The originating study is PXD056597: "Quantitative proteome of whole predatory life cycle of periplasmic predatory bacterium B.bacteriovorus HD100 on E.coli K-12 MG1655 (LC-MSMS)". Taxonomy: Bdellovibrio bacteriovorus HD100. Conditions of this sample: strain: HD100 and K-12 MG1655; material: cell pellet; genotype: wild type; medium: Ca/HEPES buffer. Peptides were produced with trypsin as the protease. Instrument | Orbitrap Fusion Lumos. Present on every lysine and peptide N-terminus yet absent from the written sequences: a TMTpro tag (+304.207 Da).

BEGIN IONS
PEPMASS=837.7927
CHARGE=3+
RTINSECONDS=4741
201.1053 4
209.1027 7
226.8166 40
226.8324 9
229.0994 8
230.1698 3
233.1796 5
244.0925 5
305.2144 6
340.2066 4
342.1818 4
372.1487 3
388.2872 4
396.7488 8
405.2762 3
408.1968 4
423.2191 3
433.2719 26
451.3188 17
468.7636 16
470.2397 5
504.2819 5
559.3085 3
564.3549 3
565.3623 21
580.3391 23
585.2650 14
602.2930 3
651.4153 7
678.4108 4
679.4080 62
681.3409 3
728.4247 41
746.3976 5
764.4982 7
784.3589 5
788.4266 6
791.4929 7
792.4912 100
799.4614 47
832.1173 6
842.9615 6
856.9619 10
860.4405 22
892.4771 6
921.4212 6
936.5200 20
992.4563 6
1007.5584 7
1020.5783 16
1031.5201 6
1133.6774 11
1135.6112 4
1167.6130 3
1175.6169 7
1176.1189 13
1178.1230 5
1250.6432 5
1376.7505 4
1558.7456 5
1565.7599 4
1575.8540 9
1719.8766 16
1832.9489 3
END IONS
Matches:
* QFVIPMIQDQAHAYNK | almost certain, 99%
Mods: only the fixed ones
Elemental formula: C102[13C]14H181N25[15N]4O30S
Calculated monoisotopic mass: 2510.3601 Da
Explained intensity: 78%
Protein: Polyphosphate kinase (ppk, Q6MP55)
Stretches of unproven order: P5-M6
Fragment assignments:
| m/z | ion |
|---|---|
| 451.32 | y1 |
| 565.36 | y2 |
| 728.42 | y3 |
| 799.46 | y4 |
| 936.52 | y5 |
| 468.76 | y5²⁺ |
| 1007.56 | y6 |
| 504.28 | y6²⁺ |
| 1135.61 | y7 |
| 1250.64 | y8 |
| 746.40 | y10²⁺ |
| 1719.88 | y12 |
| 860.44 | y12²⁺ |
| 1832.95 | y13 |
| 433.27 | b1 |
| 580.34 | b2 |
| 679.41 | b3 |
| 792.49 | b4 |
| 1020.58 | b6 |
| 1133.68 | b7 |
| 1376.75 | b9 |
| 1575.85 | b11 |
| 856.96 | b12²⁺ |
| 892.48 | b13²⁺ |
| 681.34 | y9-NH3²⁺ |
| 405.28 | a1 |
| 651.42 | a3 |
| 764.50 | a4 |
| 832.12 | precursor-NH3³⁺ |
| 201.11 | int PM-CO |
| 209.10 | int AH |
| 229.10 | int PM |
| 244.09 | int QD |
| 342.18 | int IPM |
| 372.15 | int QDQ |
| 408.20 | int QAHA |
| 470.24 | int PMIQ |
| 585.27 | int PMIQD |
| 305.21 | whole tag |